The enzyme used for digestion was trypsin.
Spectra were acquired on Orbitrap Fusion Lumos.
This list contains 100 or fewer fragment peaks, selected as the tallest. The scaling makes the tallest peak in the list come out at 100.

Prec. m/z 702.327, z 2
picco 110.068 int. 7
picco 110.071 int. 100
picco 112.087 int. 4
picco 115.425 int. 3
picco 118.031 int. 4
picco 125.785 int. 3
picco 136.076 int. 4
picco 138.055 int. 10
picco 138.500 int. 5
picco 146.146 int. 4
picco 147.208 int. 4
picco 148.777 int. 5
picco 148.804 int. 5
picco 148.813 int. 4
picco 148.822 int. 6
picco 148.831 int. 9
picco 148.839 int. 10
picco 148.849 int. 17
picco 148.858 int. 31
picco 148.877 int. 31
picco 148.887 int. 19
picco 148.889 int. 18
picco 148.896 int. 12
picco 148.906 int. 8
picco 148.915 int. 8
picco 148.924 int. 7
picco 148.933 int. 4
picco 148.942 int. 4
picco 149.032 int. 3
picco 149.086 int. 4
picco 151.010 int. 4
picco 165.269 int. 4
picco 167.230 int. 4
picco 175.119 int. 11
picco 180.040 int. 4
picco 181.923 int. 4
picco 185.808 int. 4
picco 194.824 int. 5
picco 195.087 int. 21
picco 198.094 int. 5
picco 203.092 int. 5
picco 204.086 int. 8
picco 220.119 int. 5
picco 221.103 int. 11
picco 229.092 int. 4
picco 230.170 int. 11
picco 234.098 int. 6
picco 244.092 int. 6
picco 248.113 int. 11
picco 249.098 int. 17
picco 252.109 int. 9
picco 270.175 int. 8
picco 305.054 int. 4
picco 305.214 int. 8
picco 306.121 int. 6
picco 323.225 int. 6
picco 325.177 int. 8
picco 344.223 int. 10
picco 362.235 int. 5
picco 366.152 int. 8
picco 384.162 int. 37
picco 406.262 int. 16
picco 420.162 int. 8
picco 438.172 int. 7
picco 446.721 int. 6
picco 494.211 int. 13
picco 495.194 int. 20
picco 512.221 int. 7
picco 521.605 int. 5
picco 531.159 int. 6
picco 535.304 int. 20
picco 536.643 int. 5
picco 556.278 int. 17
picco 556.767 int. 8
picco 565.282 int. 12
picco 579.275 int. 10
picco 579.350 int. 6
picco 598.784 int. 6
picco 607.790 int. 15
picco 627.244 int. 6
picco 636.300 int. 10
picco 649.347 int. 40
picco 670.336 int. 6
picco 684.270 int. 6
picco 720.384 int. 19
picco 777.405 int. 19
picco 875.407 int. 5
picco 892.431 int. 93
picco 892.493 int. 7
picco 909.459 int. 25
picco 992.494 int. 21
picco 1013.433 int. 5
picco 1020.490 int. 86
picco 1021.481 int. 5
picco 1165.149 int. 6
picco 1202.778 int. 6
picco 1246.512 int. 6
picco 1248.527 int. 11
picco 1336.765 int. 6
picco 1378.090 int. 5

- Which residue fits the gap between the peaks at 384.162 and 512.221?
  For a gap of 128.059, the match is glutamine (Q), with residue mass 128.059.

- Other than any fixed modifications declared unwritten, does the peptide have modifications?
  Yes, the following: a TMTpro tag on the N-terminus.

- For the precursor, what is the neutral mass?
  (m/z − 1.00728) × 2 = 1402.639 Da.

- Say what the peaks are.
  384.162: y5
512.221: y6
627.244: y7
684.270: y8
406.262: b1
535.304: b2
649.347: b3
720.384: b4
777.405: b5
892.431: b6
1020.490: b7
579.275: b8++
607.790: b9++
636.300: b10++
229.092: y4-H2O
495.194: y6-NH3
875.407: b6-NH3
598.784: b9-H2O++
992.494: a7
195.087: internal HG
244.092: internal EN
252.109: internal HGG
438.172: internal GDQH
110.071: imm H
305.214: tag ion

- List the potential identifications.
  [TMTpro]-TENAGDQHGGGG (secure)